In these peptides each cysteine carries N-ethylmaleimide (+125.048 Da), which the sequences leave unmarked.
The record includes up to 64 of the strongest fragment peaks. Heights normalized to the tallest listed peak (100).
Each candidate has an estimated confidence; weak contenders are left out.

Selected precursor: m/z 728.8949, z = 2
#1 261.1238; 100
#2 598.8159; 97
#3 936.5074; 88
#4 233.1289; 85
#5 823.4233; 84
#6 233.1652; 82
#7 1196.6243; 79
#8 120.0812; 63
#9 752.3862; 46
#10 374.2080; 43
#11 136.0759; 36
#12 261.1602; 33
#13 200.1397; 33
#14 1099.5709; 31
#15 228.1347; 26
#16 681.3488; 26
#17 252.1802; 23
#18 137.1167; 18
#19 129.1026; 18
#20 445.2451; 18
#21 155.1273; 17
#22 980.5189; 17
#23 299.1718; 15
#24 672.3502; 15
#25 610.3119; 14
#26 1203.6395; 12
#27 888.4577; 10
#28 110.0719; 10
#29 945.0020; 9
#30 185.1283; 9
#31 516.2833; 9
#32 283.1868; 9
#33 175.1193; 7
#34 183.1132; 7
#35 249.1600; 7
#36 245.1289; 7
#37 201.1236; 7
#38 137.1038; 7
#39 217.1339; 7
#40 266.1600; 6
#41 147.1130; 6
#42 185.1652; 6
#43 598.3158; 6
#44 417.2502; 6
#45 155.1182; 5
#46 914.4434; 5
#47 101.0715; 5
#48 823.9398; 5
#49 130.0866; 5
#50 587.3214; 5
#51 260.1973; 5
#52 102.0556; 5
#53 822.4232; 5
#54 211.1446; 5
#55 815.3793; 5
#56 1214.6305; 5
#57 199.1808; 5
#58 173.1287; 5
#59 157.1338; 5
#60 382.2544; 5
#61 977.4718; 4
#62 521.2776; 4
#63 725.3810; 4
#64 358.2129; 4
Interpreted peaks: 155.1273 -> y1 +K[+8.0142]; 283.1868 -> y2 +Q; 382.2544 -> y3 +V; 610.3119 -> y4 +C; 681.3488 -> y5 +A; 752.3862 -> y6 +A; 823.4233 -> y7 +A; 936.5074 -> y8 +L; 1099.5709 -> y9 +Y; 1196.6243 -> y10 +P; 598.8159 -> y10 2+; 672.3502 -> y11 2+ +F; 261.1602 -> b2 +IF; 358.2129 -> b3 +P; 521.2776 -> b4 +Y; 137.1167 -> y1-H2O; 266.1600 -> y2-NH3; 233.1652 -> a2; 157.1338 -> int(LA-CO); 185.1283 -> int(LA); 200.1397 -> int(VQ-CO); 217.1339 -> int(FP-CO); 228.1347 -> int(VQ); 233.1289 -> int(PY-CO); 245.1289 -> int(FP); 261.1238 -> int(PY); 374.2080 -> int(PYL); 445.2451 -> int(PYLA); 516.2833 -> int(PYLAA); 587.3214 -> int(PYLAAA); 101.0715 -> immonium Q; 120.0812 -> immonium F; 136.0759 -> immonium Y
Best candidate: IFPYLAAACVQK[+8.0142] 99%
Modifications: a heavy SILAC label on K12
Chemical formula: C63[13C]6H105N13[15N]2O17S
Theoretical neutral mass: 1455.7676 Da
Precursor error: +5.3 ppm
Share of listed intensity explained: 82%
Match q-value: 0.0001
Precursor neutral mass: 1455.775 Da

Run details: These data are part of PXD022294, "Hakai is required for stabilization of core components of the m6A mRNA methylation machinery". Organism(s): Drosophila melanogaster. Sample details: strain: S2R+; material: cells; silac mix: Hakai knockdown (heavy) vs lacZ control knockdown (light), forward. Proteins were proteolysed with trypsin. MS2 spectra: HCD, acquired on Q Exactive Plus.